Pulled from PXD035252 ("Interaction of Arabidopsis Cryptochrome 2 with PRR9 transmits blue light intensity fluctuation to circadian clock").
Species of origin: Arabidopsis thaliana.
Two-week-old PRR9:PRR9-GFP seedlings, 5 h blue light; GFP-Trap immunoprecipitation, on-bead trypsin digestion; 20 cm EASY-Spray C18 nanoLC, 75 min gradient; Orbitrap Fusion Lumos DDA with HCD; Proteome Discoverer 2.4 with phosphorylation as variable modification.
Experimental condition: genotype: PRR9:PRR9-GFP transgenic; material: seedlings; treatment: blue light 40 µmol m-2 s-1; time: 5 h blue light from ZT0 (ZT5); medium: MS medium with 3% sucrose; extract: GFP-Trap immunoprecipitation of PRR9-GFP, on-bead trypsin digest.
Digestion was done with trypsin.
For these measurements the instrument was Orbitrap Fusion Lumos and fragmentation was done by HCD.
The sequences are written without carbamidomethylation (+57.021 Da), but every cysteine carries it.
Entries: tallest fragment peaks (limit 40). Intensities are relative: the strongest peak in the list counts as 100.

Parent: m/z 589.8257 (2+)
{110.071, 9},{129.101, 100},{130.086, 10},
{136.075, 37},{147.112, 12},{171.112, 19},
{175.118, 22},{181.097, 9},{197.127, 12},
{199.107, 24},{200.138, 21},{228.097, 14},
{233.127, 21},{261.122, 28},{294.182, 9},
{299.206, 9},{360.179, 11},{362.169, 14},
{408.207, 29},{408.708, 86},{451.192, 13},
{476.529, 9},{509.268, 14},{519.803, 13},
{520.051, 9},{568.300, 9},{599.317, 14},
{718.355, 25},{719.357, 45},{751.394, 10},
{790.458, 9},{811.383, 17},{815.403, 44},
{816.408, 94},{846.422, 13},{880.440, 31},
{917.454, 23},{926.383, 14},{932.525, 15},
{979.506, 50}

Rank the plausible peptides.
#1 AKVEEISQFK (0.99)

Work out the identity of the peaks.
147.112: y1 | 294.182: y2 | 509.268: y4 | 751.394: y6 | 880.440: y7 | 979.506: y8 | 200.138: b2 | 299.206: b3 | 129.101: y1-18 | 130.086: y1-17
Likely interfering peptide: YPTPPAVCSGK (2+), giving 261.122: b2 | 362.169: b3 | 451.192: y4 | 718.355: y7 | 815.403: y8